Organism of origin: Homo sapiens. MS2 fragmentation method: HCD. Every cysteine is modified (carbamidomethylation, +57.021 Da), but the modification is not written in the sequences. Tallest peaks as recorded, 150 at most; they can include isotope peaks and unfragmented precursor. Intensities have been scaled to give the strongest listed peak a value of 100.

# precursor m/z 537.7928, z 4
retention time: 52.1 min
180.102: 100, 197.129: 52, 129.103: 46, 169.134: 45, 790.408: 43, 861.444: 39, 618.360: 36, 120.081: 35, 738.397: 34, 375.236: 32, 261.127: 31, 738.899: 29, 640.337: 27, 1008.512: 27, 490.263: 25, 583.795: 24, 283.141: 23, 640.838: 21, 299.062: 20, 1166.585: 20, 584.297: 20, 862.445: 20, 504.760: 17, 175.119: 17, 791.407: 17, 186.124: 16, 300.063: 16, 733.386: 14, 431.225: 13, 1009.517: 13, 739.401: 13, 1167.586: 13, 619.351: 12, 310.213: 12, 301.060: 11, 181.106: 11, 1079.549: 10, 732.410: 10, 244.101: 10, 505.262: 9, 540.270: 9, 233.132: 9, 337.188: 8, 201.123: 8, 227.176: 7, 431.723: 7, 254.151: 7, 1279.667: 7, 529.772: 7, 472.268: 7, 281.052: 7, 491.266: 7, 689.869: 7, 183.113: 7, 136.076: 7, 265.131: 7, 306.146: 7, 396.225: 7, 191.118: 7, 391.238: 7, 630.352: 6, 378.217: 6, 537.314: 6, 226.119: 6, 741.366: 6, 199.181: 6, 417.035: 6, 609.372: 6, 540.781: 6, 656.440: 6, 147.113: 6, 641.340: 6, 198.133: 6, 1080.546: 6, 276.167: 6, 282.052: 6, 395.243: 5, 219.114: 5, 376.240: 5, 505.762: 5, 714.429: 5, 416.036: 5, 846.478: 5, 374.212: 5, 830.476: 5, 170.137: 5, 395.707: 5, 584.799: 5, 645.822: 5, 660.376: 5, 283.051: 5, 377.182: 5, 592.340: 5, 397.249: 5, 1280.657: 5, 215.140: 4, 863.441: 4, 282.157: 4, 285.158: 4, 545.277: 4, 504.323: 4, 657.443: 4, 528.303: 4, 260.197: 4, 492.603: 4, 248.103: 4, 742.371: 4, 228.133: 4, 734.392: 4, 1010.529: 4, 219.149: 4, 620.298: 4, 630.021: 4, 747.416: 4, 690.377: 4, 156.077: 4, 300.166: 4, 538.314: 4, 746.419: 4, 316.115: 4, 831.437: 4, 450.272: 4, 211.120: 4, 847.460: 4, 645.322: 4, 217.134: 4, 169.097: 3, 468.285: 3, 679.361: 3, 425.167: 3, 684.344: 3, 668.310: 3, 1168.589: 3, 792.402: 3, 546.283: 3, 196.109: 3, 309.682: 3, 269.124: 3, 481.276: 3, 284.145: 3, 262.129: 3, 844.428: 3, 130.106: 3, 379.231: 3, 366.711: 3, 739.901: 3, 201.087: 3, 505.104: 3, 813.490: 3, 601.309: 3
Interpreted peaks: 120.081 = Imm-F, 175.119 = y1, 183.113 = internal-IS-H2O, 186.124 = internal-GK, 191.118 = internal-AF-CO, 197.129 = b2-CH4SO, 198.133 = b2-CH4SO M+1, 201.123 = internal-IS, 219.114 = internal-AF, 228.133 = internal-LN, 233.132 = a2, 261.127 = b2, 262.129 = b2 M+1, 276.167 = y2, 285.158 = internal-LNG, 300.166 = internal-NGK, 306.146 = internal-SAF, 309.682 = y5 2+, 310.213 = b3-CH4SO, 337.188 = b6 2+, 374.212 = b3, 375.236 = y3, 376.240 = y3 M+1, 377.182 = internal-SAFA, 395.707 = y7 2+, 397.249 = internal-PVIS, 431.225 = y8 2+, 431.723 = y8 2+ M+1, 468.285 = internal-PVISA, 481.276 = b5-CH4SO, 490.263 = y4, 491.266 = y4 M+1, 492.603 = y14 3+, 504.760 = y9 2+, 505.262 = y9 2+ M+1, 505.762 = y9 2+ M+2, 545.277 = b5, 546.283 = b5 M+1, 583.795 = y11 2+, 584.297 = y11 2+ M+1, 584.799 = y11 2+ M+2, 609.372 = b6-CH4SO, 618.360 = y5, 630.021 = y18 3+, 630.352 = y18 3+ M+1, 640.337 = y12 2+, 640.838 = y12 2+ M+1, 641.340 = y12 2+ M+2, 689.869 = y13 2+, 690.377 = y13 2+ M+1, 733.386 = y6, 734.392 = y6 M+1, 738.397 = y14 2+, 738.899 = y14 2+ M+1, 739.401 = y14 2+ M+2, 739.901 = y14 2+ M+3, 790.408 = y7, 791.407 = y7 M+1, 861.444 = y8, 862.445 = y8 M+1, 1008.512 = y9, 1009.517 = y9 M+1, 1010.529 = y9 M+2, 1079.549 = y10, 1080.546 = y10 M+1, 1166.585 = y11, 1167.586 = y11 M+1, 1168.589 = y11 M+2, 1279.667 = y12
Top hit: LM[Oxidation]LNGKPVISAFAGDKDVTR [almost certain]
Elemental formula: C94H158N26O29S
Calculated monoisotopic mass: 2147.1409 Da
Precursor error: +0.6 ppm
Explained intensity: 58%
Cleavages seen: 17 of 19
Protein match: Cerebellin-4 (CBLN4, Q9NTU7)
Protein positions: 139-158
Precursor neutral mass: 2147.142 Da
Residues whose order the peaks leave open: L1-M2, N4-G5